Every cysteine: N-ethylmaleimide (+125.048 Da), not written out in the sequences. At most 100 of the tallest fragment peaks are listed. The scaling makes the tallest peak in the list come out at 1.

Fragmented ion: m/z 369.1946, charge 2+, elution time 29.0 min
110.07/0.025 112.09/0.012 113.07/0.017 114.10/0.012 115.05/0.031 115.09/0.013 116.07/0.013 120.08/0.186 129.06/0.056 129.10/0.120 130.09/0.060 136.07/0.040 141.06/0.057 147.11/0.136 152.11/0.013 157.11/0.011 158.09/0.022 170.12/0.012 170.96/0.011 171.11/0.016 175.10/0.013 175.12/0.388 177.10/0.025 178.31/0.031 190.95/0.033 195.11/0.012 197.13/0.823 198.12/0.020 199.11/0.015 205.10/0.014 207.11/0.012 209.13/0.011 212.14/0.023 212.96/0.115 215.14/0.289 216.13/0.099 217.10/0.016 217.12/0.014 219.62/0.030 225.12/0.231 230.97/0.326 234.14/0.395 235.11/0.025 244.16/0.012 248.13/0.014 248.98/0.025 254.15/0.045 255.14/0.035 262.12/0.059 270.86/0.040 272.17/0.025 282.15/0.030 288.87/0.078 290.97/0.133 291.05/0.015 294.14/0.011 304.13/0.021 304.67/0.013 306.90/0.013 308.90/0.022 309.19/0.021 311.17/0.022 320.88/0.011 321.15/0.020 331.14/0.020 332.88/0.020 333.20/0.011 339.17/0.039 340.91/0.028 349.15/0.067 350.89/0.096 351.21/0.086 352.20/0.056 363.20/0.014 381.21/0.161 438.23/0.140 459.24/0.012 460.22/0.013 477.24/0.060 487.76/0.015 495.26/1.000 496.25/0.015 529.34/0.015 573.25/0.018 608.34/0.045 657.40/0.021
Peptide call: ELGGFSK
P(correct): 0.98
Modifications: none | Molecular formula: C33H52N8O11 | Calculated mass: 736.3756 Da | Mass error: -1.2 ppm | Explained intensity: 52% | Bond coverage: 6 of 6 | Order taken from the database: none
Assignments:
495.26,y5
234.14,y2
215.14,a2
225.12,b2-H2O
120.08,Imm-F
381.21,y3
438.23,y4
147.11,y1
129.10,y1-H2O
216.13,y2-H2O
349.15,internal GGFS
130.09,y1-NH3
477.24,y5-H2O
262.12,internal GGF
608.34,y6
339.17,b4-H2O
115.05,internal GG
282.15,b3-H2O
219.62,y4^2
177.10,internal GF-CO
235.11,internal FS
171.11,internal LG
217.10,internal FS-H2O
248.13,y5^2
217.12,y2-NH3
205.10,internal GF
363.20,y3-H2O
304.67,y6^2
207.11,internal FS-CO

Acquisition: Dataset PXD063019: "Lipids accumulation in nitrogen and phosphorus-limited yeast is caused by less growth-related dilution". Species listed for the study: Yarrowia lipolytica and Rhodotorula toruloides. Recorded for this sample: strain: IFO0880; material: cells; method: label-free data-dependent acquisition, Orbitrap Fusion Lumos. The digesting enzyme was trypsin. Spectra were acquired by HCD fragmentation.